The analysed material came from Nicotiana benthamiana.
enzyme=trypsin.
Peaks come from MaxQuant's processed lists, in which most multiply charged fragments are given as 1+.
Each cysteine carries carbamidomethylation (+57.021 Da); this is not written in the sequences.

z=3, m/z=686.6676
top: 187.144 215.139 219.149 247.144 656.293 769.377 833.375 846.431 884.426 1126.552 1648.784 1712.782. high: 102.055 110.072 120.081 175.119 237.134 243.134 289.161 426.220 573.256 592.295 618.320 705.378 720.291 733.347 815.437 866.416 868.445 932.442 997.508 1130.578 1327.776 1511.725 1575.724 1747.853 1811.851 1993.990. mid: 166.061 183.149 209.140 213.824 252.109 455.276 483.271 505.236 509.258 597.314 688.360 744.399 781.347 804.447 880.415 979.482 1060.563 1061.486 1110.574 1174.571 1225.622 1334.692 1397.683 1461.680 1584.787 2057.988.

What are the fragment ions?
immonium E = 102.055, immonium H = 110.072, immonium F = 120.081, y1 = 175.119, int(VH-CO) = 209.140, int(EL-CO) = 215.139, a2 = 219.149, int(VH) = 237.134, int(EL) = 243.134, b2 = 247.144, int(HN) = 252.109, y2 = 289.161, y3 = 426.220, a4 = 455.276, b4 = 483.271, y4-CH4SO = 509.258, y4 = 573.256, b5 = 597.314, y5-CH4SO = 656.293, y5 = 720.291, y6-CH4SO = 769.377, y6 = 833.375, b8-H2O = 866.416, y7-CH4SO = 868.445, b8 = 884.426, y7 = 932.442, b9 = 997.508, y8 = 1061.486, y9-CH4SO = 1110.574, b10 = 1126.552, y9 = 1174.571, b11 = 1225.622, y12-CH4SO = 1397.683, y12 = 1461.680, y13-CH4SO = 1511.725, y13 = 1575.724, y14-CH4SO = 1648.784, y14 = 1712.782, y15-CH4SO = 1747.853, y15 = 1811.851, parent = 2057.988

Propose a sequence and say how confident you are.
FVVHNASELEVLM(+15.99)M(+15.99)HNR [0.99]

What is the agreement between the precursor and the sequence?
The m/z calculates to 686.6680, so the error is -0.6 ppm.

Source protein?
60S ribosomal protein L32-1 (LOC104246097, A0A1U7YAK1, Nicotiana sylvestris), residues 75 to 91.